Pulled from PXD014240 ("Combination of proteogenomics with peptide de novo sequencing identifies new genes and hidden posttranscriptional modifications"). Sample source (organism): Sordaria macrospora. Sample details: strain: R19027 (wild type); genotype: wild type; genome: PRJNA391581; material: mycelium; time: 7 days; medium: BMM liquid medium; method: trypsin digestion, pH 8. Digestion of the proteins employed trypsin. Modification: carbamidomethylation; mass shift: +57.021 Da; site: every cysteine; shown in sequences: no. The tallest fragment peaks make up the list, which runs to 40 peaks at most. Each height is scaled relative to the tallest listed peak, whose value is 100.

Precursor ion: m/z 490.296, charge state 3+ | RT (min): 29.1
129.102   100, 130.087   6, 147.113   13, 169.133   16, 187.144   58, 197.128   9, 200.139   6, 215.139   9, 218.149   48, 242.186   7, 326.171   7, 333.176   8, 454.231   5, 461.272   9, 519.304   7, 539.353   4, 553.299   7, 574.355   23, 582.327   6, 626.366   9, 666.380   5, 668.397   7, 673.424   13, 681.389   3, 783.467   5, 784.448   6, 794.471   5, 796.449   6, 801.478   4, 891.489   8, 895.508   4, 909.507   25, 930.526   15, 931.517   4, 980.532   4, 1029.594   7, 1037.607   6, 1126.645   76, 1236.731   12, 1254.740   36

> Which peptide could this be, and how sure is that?
TLKPVEQVLKDAK 0.99

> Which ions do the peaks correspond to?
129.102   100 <y1-H2O>, 130.087   6 <y1-NH3>, 147.113   13 <y1>, 169.133   16 <none>, 187.144   58 <a2>, 197.128   9 <b2-H2O>, 200.139   6 <y2-H2O>, 215.139   9 <b2>, 218.149   48 <y2>, 242.186   7 <int LK>, 326.171   7 <int PVE>, 333.176   8 <y3>, 454.231   5 <int PVEQ>, 461.272   9 <y4>, 519.304   7 <none>, 539.353   4 <b5>, 553.299   7 <int PVEQV>, 574.355   23 <y5>, 582.327   6 <none>, 626.366   9 <b11++>, 666.380   5 <int PVEQVL>, 668.397   7 <b6>, 673.424   13 <y6>, 681.389   3 <none>, 783.467   5 <y7-H2O>, 784.448   6 <none>, 794.471   5 <none>, 796.449   6 <b7>, 801.478   4 <y7>, 891.489   8 <none>, 895.508   4 <none>, 909.507   25 <none>, 930.526   15 <y8>, 931.517   4 <none>, 980.532   4 <none>, 1029.594   7 <y9>, 1037.607   6 <none>, 1126.645   76 <y10>, 1236.731   12 <y11-H2O>, 1254.740   36 <y11>

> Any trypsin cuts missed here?
No cut occurred after K10, so the count is 1.